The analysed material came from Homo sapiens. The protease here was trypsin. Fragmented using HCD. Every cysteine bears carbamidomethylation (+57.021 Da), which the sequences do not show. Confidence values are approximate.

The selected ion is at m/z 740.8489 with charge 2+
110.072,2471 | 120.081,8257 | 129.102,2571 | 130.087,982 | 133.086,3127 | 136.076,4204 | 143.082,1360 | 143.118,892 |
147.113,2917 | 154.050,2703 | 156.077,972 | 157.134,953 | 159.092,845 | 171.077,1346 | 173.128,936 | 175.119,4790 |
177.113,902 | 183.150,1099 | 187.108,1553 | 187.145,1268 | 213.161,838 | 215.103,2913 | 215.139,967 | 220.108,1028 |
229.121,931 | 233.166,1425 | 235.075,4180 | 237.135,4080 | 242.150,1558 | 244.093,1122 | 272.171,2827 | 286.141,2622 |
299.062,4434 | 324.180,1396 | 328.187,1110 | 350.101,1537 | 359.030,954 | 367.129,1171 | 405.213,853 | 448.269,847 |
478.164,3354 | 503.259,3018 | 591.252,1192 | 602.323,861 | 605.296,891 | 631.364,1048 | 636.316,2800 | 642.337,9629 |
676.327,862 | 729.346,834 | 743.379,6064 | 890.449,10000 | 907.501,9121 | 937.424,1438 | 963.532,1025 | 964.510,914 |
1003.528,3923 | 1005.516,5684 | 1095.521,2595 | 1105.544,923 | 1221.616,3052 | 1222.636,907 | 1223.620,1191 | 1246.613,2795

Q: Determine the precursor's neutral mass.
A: 1479.683 Da, calculated as (m/z − 1.00728) × 2.

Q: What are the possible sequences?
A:
- SM(ox)DQLFTPSWPR (prob. 99%)

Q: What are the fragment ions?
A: y1 = 175.119, y2 = 272.171, y5 = 642.337, y6 = 743.379, y7 = 890.449, y8 = 1003.528, y10 = 1246.613, b2 = 235.075, b3 = 350.101, b4 = 478.164, b5 = 591.252, b2-CH4SO = 171.077, TPS internal = 286.141, imm(F) = 120.081, imm(W) = 159.092

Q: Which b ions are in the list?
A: b2, b3, b4 and b5.

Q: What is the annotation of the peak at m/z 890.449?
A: m/z 890.449, ion y7, the last 7 residues (FTPSWPR), charge 1+.